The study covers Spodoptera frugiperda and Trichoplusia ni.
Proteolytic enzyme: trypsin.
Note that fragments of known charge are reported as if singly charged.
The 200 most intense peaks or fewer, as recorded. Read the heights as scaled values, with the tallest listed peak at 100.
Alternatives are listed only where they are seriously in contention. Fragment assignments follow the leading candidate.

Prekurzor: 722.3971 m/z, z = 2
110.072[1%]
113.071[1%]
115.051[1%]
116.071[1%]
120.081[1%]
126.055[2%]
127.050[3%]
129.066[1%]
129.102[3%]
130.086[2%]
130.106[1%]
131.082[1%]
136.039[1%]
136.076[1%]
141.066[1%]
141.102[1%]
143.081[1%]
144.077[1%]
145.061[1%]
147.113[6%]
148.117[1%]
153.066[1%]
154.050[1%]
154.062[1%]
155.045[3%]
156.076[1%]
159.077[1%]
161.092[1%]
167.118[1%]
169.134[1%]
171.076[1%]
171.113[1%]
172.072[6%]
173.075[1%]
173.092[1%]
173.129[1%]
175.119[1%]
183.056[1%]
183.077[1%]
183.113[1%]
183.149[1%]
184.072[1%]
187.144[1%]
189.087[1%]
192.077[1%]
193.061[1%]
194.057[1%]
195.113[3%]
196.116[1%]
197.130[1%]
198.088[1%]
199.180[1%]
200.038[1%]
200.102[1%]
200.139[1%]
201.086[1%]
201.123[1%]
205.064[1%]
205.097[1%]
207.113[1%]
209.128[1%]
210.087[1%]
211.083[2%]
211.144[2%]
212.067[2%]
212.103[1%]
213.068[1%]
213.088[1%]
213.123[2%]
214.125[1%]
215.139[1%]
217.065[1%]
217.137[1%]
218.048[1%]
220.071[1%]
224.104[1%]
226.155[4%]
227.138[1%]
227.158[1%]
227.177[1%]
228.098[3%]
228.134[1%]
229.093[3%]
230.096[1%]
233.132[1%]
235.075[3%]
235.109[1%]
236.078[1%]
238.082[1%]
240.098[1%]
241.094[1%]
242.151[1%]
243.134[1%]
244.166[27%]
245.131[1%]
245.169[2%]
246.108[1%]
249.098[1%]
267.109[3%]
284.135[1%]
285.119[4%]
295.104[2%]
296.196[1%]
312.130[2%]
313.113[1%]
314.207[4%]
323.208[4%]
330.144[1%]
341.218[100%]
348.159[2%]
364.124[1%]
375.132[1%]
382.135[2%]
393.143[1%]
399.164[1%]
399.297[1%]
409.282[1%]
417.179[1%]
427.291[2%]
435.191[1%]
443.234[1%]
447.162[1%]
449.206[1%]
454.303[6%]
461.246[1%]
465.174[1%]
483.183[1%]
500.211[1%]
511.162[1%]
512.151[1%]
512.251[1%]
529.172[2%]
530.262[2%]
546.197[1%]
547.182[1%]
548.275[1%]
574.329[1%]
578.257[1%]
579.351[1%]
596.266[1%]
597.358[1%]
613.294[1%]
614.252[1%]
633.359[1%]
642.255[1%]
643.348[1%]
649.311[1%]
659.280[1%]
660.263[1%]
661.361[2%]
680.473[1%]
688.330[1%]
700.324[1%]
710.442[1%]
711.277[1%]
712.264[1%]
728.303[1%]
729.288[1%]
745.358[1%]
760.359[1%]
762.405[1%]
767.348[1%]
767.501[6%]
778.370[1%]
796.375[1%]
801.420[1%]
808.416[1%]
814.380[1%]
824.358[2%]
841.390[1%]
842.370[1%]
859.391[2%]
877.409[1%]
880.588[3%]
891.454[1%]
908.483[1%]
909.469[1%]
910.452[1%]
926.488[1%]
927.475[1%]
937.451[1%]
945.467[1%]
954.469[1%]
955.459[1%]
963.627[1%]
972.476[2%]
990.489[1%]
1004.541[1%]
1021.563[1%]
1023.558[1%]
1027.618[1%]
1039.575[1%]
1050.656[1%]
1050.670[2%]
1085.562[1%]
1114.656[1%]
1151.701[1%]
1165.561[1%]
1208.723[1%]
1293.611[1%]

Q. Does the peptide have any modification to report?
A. Yes. The peptide carries the following: oxidation on M6.

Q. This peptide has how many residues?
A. It contains 14 residues.

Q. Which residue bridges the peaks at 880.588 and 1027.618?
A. The gap amounts to 147.030; the matching residue is methionine (M) with oxidation at residue mass 147.035.

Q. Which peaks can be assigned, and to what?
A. 147.113 y1+ +K; 244.166 y2+ +P; 341.218 y3+ +P; 454.303 y4+ +I; 680.473 y6+ +LI; 767.501 y7+ +S; 880.588 y8+ +I; 1027.618 y9+ +M(+15.99); 1114.656 y10+ +S; 172.072 b2+ +GN; 229.093 b3+ +G; 330.144 b4+ +T; 877.409 b9+; 990.489 b10+ +I; 129.102 y1-H2O+; 130.086 y1-NH3+; 226.155 y2-H2O+; 227.138 y2-NH3+; 323.208 y3-H2O+; 963.627 y9-CH4SO+; 1050.656 y10-CH4SO+; 1151.701 y11-CH4SO+; 1208.723 y12-CH4SO+; 154.062 b2-H2O+; 155.045 b2-NH3+; 211.083 b3-H2O+; 212.067 b3-NH3+; 312.130 b4-H2O+; 313.113 b4-NH3+; 399.164 b5-H2O+; 500.211 b6-CH4SO+; 546.197 b6-H2O+; 547.182 b6-NH3+; 613.294 b7-CH4SO+; 659.280 b7-H2O+; 660.263 b7-NH3+; 700.324 b8-CH4SO+; 859.391 b9-H2O+; 926.488 b10-CH4SO+; 972.476 b10-H2O+; 1039.575 b11-CH4SO+; 1085.562 b11-H2O+; 144.077 a2+; 131.082 internal-GT-CO; 141.066 internal-GT-H2O; 159.077 internal-GT; 161.092 internal-TS-CO; 167.118 internal-PP-CO; 171.076 internal-TS-H2O; 173.129 internal-IS-CO; 183.113 internal-IS-H2O; 183.149 internal-IP-CO; 189.087 internal-TS; 195.113 internal-PP; 199.180 internal-LI-CO; 201.123 internal-IS; 211.144 internal-IP; 217.065 internal-SM(+15.99)-H2O; 227.177 internal-LI; 228.098 internal-GTS-H2O; 235.075 internal-SM(+15.99); 246.108 internal-GTS; 296.196 internal-ISL-H2O; 314.207 internal-ISL; 348.159 internal-SM(+15.99)I; 393.143 internal-GTSM(+15.99); 427.291 internal-ISLI; 435.191 internal-SM(+15.99)IS; 449.206 internal-TSM(+15.99)I; 461.246 internal-M(+15.99)ISL; 130.106 y1-H2O+ 13C; 148.117 y1+ 13C; 173.075 b2+ 13C; 196.116 internal-PP 13C; 213.068 b3-NH3+ 13C; 227.158 y2-H2O+ 13C; 230.096 b3+ 13C; 236.078 internal-SM(+15.99) 13C; 245.169 y2+ 13C

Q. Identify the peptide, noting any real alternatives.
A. GNGTSM(+15.99)ISLIIPPK 0.99

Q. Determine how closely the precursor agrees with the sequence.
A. The theoretical value, m/z 722.3974, yields a relative error of -0.5 ppm.

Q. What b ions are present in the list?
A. b2, b3, b4, b9 and b10.

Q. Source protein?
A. Eukaryotic peptide chain release factor subunit 1 (LOC118278506, A0A9R0DHJ0, Spodoptera frugiperda), residues 28 to 41 (shared; other genes: 1).

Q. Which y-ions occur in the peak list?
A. y1, y2, y3, y4, y6, y7, y8, y9 and y10.